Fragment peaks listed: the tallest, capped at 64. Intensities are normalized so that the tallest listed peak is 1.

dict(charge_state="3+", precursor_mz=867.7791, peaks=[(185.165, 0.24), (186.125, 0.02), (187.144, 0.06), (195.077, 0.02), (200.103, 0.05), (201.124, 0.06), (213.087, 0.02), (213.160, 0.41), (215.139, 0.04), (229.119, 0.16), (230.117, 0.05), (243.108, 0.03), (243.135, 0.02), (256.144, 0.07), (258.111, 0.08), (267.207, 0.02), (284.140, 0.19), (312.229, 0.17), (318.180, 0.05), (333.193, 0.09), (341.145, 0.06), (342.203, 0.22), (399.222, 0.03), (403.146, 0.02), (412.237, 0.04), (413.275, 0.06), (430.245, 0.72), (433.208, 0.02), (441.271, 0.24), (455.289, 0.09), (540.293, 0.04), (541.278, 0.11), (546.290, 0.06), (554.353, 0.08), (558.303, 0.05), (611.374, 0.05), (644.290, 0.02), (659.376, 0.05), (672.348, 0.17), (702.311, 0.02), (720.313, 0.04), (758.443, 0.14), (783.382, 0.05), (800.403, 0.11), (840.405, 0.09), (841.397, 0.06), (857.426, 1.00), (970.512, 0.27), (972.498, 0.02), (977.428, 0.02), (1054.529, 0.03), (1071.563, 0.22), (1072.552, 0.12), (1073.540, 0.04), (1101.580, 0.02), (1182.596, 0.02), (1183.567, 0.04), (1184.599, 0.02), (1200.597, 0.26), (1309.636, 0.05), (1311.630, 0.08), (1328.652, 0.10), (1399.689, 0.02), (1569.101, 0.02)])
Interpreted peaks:
y2 +WK 333.19
y3 +P 430.25
y4 +Q 558.30
y5 +N 672.35
y6 +Q 800.40
y7 +G 857.43
y8 +L 970.51
y9 +T 1071.56
y10 +E 1200.60
y11 +Q 1328.65
y12 +A 1399.69
b2 +VL 213.16
b3 +V 312.23
b4 +E 441.27
b5 +I 554.35
b6 +G 611.37
b7 +F 758.44
b10 +LDD 1101.58
y3-H2O 412.24
y4-H2O 540.29
y4-NH3 541.28
y6-NH3 783.38
y7-NH3 840.41
y9-NH3 1054.53
y10-H2O 1182.60
y10-NH3 1183.57
y11-NH3 1311.63
a2 185.17
a4 413.28
internal TL-CO 187.14
internal AQ 200.10
internal VE-CO 201.12
internal TL 215.14
internal VE 229.12
internal QN 243.11
internal EI 243.14
internal PW-CO 256.14
internal QE 258.11
internal PW 284.14
internal IGF 318.18
internal LVE 342.20
internal VEIG 399.22
internal DDTA 403.15
internal GFLD 433.21
internal LVEI 455.29
Call: VLVEIGFLDDTAQETLGQNQPWK, 0.99
Mods: none; Chemical formula: C117H181N29O38; Calculated monoisotopic mass: 2600.3122 Da; Share of listed intensity explained: 89%; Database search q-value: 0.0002; Source protein: Saccharopine dehydrogenase [NADP(+), L-glutamate-forming] (BJF96_g1439, A0A2J8FL64); Location: 257-279; Organism: Verticillium dahliae

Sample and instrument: Organism of origin: Verticillium dahliae JR2. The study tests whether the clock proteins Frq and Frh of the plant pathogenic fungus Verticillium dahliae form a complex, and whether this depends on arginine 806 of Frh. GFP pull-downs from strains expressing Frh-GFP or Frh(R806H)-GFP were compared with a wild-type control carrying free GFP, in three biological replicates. Mycelia grown 2 days in simulated xylem medium in light; GFP-trap pull-down; chloroform-methanol extraction; trypsin digestion with RapiGest; StageTip cleanup; LC-MS/MS on Q Exactive HF (HCD); MaxQuant/Perseus label-free analysis. Digested with trypsin. The mass spectrometer used for acquisition was Q Exactive HF. Fragment peaks have been charge-reduced to 1+ wherever their charge could be determined.